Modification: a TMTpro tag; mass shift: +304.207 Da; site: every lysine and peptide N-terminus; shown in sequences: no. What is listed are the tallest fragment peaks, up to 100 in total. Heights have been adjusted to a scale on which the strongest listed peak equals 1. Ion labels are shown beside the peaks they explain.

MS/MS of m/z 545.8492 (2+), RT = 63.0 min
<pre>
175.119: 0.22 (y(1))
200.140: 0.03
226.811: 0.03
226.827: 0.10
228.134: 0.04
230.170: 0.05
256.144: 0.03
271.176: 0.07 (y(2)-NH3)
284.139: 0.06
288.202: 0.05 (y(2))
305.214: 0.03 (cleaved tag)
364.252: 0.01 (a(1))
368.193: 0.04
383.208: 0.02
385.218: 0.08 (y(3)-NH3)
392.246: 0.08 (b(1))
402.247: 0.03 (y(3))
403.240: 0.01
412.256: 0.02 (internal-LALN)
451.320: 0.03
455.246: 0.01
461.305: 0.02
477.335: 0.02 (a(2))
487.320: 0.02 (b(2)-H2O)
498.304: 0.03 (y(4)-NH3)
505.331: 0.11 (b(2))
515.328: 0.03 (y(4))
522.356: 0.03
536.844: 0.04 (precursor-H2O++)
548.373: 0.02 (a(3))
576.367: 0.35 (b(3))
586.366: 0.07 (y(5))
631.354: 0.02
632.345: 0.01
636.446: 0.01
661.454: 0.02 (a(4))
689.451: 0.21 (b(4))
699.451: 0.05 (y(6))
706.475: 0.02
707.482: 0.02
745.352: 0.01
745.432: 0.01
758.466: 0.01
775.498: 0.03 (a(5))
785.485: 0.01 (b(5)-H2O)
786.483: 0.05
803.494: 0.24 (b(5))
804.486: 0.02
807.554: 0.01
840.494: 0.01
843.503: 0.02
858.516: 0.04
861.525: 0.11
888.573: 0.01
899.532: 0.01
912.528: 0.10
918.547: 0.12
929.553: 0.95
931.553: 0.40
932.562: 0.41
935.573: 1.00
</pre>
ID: SLALNLR
Probability correct: 99%
Next best: none in contention
Mods: only the fixed ones; Calculated mass: 1089.6831 Da; Share of listed intensity explained: 32%; Taxon: Bdellovibrio bacteriovorus; Observed mass: 1089.684 Da; Stretches of unproven order: none

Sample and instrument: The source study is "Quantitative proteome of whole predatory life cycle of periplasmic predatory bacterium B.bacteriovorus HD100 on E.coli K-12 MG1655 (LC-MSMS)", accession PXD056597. The material is from Bdellovibrio bacteriovorus HD100. Experimental condition: strain: HD100 and K-12 MG1655; material: cell pellet; genotype: wild type; medium: Ca/HEPES buffer. The protease used was trypsin. The mass spectrometer used for acquisition was Orbitrap Fusion Lumos.